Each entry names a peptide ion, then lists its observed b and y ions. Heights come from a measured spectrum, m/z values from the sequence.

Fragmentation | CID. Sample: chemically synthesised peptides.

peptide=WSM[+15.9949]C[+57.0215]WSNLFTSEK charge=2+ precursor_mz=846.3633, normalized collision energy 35
274.12(3.8)(b2) 276.16(1.9)(y2) 363.19(19.8)(y3) 419.72(1.2)(y7 2+) 421.15(9.2)(b3)
463.23(1.2)(y8 2+) 464.24(37.4)(y4) 556.27(1.4)(y9 2+) 581.18(14.2)(b4) 611.30(66.1)(y5)
636.29(3.6)(y10 2+) 709.81(97.6)(y11 2+) 724.39(20.8)(y6) 753.32(15.2)(y12 2+) 767.26(12.4)(b5)
838.43(36.4)(y7) 925.46(100.0)(y8) 968.34(4.4)(b7) 1081.42(13.1)(b8) 1111.54(45.9)(y9)
1228.49(10.7)(b9) 1271.57(50.0)(y10) 1329.54(9.0)(b10) 1416.57(3.6)(b11) 1418.61(12.7)(y11)
1505.64(11.3)(y12) 1545.61(8.0)(b12)

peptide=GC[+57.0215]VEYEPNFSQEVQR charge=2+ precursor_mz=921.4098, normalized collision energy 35
303.18(1.6)(y2) 317.13(0.9)(b3) 402.25(2.8)(y3) 446.17(3.3)(b4) 447.23(0.4)(y7 2+)
504.25(0.1)(y8 2+) 531.29(4.6)(y4) 552.78(2.4)(y9 2+) 609.23(5.7)(b5) 617.30(0.3)(y10 2+)
659.35(3.4)(y5) 698.83(0.6)(y11 2+) 738.28(27.8)(b6) 746.38(12.7)(y6) 763.35(2.1)(y12 2+)
812.88(3.5)(y13 2+) 835.33(0.7)(b7) 892.90(0.4)(y14 2+) 893.45(3.4)(y7) 949.37(1.0)(b8)
1007.49(1.9)(y8) 1096.44(8.2)(b9) 1104.54(100.0)(y9) 1183.47(2.4)(b10) 1233.59(27.2)(y10)
1311.53(3.1)(b11) 1396.65(13.7)(y11) 1440.57(2.3)(b12) 1525.69(5.9)(y12) 1539.64(4.4)(b13)
1624.76(0.6)(y13) 1667.70(3.3)(b14)

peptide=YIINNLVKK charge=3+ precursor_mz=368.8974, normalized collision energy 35
138.11(0.1)(y2 2+) 147.11(1.7)(y1) 187.64(0.1)(y3 2+) 244.18(0.3)(y4 2+) 275.21(0.5)(y2)
277.15(9.5)(b2) 301.21(0.7)(y5 2+) 358.23(3.7)(y6 2+) 374.28(1.1)(y3) 390.24(0.2)(b3)
414.77(100.0)(y7 2+) 471.31(13.8)(y8 2+) 479.79(1.6)(b8 2+) 487.36(3.3)(y4) 504.28(0.6)(b4)
601.40(0.6)(y5) 618.32(1.8)(b5) 715.45(0.4)(y6) 731.41(0.2)(b6) 828.53(0.1)(y7)